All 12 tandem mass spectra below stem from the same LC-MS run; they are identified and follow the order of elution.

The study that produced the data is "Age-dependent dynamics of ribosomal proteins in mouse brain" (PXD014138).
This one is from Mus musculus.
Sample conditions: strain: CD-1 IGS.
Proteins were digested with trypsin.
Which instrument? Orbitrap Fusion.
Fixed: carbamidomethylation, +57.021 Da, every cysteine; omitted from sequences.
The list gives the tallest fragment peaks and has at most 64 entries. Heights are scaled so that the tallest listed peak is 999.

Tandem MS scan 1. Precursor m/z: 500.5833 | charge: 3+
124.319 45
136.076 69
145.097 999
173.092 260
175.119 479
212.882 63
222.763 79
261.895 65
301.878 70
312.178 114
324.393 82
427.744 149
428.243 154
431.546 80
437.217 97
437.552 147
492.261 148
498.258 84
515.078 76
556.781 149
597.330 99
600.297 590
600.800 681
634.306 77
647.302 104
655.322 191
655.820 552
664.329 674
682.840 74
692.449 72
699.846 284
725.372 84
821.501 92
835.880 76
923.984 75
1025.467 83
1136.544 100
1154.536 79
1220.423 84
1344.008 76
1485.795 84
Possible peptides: {"TAQSEETRVWHR": "99%"}
Fragment ions:
y1	175.119
y2	312.178
y3	498.258
y4	597.330
y6++	427.744
y7++	492.261
y8++	556.781
y9++	600.297
y10++	664.329
y11++	699.846
b2	173.092
y10-H2O++	655.322
y10-NH3++	655.820
a2	145.097
y6++ 13C	428.243
y9++ 13C	600.800

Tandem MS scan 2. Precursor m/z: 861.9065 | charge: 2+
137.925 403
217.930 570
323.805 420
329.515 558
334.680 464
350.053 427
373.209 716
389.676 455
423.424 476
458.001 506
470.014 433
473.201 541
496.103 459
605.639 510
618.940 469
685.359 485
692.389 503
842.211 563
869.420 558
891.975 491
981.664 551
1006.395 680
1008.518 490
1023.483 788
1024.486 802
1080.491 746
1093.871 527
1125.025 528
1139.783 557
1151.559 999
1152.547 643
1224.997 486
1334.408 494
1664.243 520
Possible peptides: {"SDGAAAVAGPGPEGPAGADR": "90%"}
Fragment ions:
y9	869.420
y11	1023.483
y13	1151.559
b6	473.201
b13	1080.491
y11 13C	1024.486

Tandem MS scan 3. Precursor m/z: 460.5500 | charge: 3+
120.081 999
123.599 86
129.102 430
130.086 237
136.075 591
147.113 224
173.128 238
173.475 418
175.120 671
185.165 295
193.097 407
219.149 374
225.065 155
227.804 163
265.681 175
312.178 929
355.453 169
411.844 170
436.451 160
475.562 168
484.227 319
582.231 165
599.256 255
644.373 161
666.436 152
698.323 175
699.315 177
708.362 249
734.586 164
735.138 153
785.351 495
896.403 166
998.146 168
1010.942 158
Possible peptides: {"VFGYQSVDGDHR": "99%"}
Fragment ions:
y1	175.120
y2	312.178
y4	484.227
y5	599.256
y6	698.323
y7	785.351
y5-NH3	582.231
a2	219.149
Imm-F	120.081
Imm-Y	136.075

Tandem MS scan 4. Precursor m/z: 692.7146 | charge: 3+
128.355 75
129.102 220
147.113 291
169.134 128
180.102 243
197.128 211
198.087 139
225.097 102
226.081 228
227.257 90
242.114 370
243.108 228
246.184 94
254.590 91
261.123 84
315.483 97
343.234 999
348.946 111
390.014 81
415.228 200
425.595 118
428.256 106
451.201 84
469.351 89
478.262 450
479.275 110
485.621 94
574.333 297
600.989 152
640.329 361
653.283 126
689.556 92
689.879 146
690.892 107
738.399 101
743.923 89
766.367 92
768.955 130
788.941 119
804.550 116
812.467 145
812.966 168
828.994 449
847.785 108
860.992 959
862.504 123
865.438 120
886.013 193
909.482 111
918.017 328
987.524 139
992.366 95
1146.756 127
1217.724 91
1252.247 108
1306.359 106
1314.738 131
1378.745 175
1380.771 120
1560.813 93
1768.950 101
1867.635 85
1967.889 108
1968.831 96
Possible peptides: {"(ac)-AQNPSNM(ox)EPLRKPLVPVK": "90%"}
Fragment ions:
y1	147.113
y2	246.184
y3	343.234
y13++	768.955
y14++	812.467
y15++	860.992
y15+++	574.333
y16++	918.017
b2	242.114
y1-H2O	129.102
y15-CH4SO++	828.994
y16-CH4SO++	886.013
y14++ 13C	812.966

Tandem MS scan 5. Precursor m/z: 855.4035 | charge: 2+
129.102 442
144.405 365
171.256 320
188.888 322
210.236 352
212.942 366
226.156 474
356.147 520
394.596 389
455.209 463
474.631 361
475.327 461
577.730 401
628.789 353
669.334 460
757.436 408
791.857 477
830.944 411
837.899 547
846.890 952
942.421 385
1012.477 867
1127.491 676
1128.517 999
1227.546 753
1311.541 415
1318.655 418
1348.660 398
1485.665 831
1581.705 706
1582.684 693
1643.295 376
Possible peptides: {"KPEEVDDEVFYSPR": "90%"}
Fragment ions:
y5	669.334
y8	1012.477
y9	1127.491
y13	1581.705
b2	226.156
b8	942.421
precursor-NH3++	846.890
PEE internal	356.147

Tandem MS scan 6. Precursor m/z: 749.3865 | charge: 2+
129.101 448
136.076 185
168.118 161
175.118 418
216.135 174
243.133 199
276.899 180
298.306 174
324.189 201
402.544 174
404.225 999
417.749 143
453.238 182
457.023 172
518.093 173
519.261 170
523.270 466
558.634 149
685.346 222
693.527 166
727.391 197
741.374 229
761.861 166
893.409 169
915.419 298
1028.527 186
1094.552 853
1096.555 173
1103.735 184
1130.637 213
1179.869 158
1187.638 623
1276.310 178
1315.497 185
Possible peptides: {"(pyro)-QVLEIQREDTQR": "90%"}
Fragment ions:
y1	175.118
y3	404.225
y4	519.261
y8++	523.270
b3	324.189
b4	453.238
b9	1094.552
y7-NH3	915.419
y8-NH3	1028.527
y11-NH3++	685.346
LE internal	243.133

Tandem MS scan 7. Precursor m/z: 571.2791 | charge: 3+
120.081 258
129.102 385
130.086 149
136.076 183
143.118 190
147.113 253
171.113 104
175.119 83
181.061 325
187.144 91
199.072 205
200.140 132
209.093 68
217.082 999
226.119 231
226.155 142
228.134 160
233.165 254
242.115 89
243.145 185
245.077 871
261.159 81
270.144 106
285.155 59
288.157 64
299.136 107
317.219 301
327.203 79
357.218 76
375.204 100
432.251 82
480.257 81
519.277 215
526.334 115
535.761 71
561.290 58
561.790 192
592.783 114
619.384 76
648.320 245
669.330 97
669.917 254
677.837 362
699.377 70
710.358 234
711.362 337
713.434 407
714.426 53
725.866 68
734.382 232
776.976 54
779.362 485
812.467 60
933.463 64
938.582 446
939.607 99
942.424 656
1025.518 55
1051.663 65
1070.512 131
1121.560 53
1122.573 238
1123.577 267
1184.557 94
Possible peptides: {"DELGLNKYMESDGIK": "99%"}
Fragment ions:
y1	147.113
y3	317.219
y4	432.251
y5	519.277
y6	648.320
y7	779.362
y8	942.424
y9	1070.512
y9++	535.761
y10	1184.557
y10++	592.783
y12++	677.837
y13++	734.382
b2	245.077
b8	933.463
y1-H2O	129.102
y1-NH3	130.086
y12-NH3++	669.330
y13-NH3++	725.866
a2	217.082
LG-CO internal	143.118
LG internal	171.113
LN-CO internal	200.140
LN internal	228.134
NK internal	243.145
GLN internal	285.155
Imm-Y	136.076
Further peaks fit a co-eluting peptide: GTTITSVLPKPALVASR (3+, m/z 571.01): y1 175.119, b6 561.290, y7 713.434, y9 938.582, y10 1051.663

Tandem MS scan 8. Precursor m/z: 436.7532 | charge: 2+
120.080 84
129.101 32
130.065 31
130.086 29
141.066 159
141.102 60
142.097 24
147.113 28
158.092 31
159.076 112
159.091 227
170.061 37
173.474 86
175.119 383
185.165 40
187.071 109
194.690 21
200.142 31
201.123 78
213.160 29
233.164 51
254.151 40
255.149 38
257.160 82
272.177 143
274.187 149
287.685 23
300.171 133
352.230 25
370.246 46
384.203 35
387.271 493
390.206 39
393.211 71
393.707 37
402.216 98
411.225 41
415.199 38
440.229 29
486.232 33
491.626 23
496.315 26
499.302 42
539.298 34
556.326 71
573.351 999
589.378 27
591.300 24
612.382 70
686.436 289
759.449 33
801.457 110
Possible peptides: {"ADIWLVR": "99%"}
Fragment ions:
y1	175.119
y2	274.187
y3	387.271
y4	573.351
y5	686.436
y6	801.457
b2	187.071
b4	486.232
y1-NH3	158.092
y2-NH3	257.160
y3-NH3	370.246
y4-NH3	556.326
a2	159.076
LV-CO internal	185.165
LV internal	213.160
IW-CO internal	272.177
IW internal	300.171
DIW internal	415.199
Imm-W	159.091

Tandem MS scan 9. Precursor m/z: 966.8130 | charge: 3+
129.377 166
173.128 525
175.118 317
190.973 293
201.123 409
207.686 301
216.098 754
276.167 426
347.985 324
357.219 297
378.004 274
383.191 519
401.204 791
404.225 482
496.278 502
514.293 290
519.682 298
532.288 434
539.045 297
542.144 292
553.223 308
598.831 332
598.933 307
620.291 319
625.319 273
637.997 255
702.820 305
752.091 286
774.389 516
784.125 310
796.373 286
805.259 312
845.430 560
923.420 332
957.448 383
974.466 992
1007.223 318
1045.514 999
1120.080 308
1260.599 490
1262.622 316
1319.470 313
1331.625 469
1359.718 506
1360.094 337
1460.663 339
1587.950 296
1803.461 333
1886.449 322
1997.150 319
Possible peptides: {"SIEALLEAGQAQDIQASQAEANQQQTR": "99%"}
Fragment ions:
y1	175.118
y2	276.167
y3	404.225
y4	532.288
y6	774.389
y7	845.430
y8	974.466
y9	1045.514
y11	1260.599
y12	1331.625
b2	201.123
b4	401.204
b5	514.293
y8-NH3	957.448
b4-H2O	383.191
b5-H2O	496.278
a2	173.128
SQ internal	216.098

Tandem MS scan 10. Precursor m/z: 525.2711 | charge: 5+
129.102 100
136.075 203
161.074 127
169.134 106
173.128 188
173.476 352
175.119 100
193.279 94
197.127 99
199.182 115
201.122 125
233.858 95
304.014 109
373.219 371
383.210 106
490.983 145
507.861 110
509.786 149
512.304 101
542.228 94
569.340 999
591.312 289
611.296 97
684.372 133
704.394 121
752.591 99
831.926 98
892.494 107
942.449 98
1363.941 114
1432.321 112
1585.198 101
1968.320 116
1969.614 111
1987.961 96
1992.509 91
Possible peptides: {"GMSISDLAGKLSTDDLNSLIAHAHR": "90%"}
Fragment ions:
y1	175.119
y3	383.210
y5	591.312
y6	704.394
y9++	509.786
y15++	831.926
a2	161.074

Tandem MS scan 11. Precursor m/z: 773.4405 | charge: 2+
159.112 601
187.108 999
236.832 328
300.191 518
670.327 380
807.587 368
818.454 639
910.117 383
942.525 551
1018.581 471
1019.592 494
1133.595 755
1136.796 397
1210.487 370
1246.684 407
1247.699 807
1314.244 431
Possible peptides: {"SVLLDSLEVTASLAK": "90%"}
Fragment ions:
y8	818.454
y10	1018.581
y11	1133.595
y12	1246.684
b2	187.108
b3	300.191
a2	159.112
y10 13C	1019.592

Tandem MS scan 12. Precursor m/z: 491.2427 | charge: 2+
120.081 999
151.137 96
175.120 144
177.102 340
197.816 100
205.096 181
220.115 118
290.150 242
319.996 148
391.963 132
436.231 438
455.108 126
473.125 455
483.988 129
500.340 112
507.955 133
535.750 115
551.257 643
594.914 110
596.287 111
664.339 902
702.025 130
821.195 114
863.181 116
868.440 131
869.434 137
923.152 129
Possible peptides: {"(ac)-AGFLDNFR": "99%"}
Fragment ions:
y1	175.120
y3	436.231
y4	551.257
y5	664.339
y7	868.440
a3	290.150
GF-CO internal	177.102
GF internal	205.096
Imm-F	120.081